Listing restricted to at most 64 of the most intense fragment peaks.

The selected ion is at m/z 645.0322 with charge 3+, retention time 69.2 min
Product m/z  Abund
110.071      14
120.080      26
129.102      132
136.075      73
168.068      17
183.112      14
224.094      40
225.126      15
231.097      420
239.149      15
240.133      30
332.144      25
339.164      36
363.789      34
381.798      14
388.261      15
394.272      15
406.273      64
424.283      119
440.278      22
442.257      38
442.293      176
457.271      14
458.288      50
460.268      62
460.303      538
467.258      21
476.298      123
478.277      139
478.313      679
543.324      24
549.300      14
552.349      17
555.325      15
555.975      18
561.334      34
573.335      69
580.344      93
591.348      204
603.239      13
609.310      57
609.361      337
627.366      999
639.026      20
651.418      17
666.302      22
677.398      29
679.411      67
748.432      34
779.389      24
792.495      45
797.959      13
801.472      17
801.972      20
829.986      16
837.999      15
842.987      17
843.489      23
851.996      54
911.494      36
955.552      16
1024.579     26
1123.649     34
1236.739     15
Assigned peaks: {"231.097": "y2", "332.144": "y3", "779.389": "y7", "797.959": "y14++", "339.164": "b3", "467.258": "b4", "580.344": "b5", "679.411": "b6", "792.495": "b7", "955.552": "b8", "478.277": "b8++", "801.472": "b14++", "851.996": "b15++", "225.126": "b4-H2O++", "842.987": "b15-H2O++", "843.489": "b15-NH3++", "183.112": "a2", "552.349": "a5", "651.418": "a6", "639.026": "precursor-H2O+++", "136.075": "imm(Y)", "801.972": "b14++ M+1"}
Call: [Gln->pyro-Glu]-QVQKIVLYAKKVGYTPD [confident, 99%]
Precursor mass error: +1.4 ppm
Intensity explained: 22%
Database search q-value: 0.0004
Species: Homo sapiens
Neutral mass: 1932.075 Da
Residues whose order the peaks leave open: Q1-Q3, A9-K10, K11-Y14, P16-D17

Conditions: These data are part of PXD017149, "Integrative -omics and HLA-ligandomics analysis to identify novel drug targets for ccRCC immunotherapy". The sample is from Homo sapiens. No digest: the peptides were measured without adding a protease. Acquisition details: instrument LTQ Orbitrap, fragmentation HCD.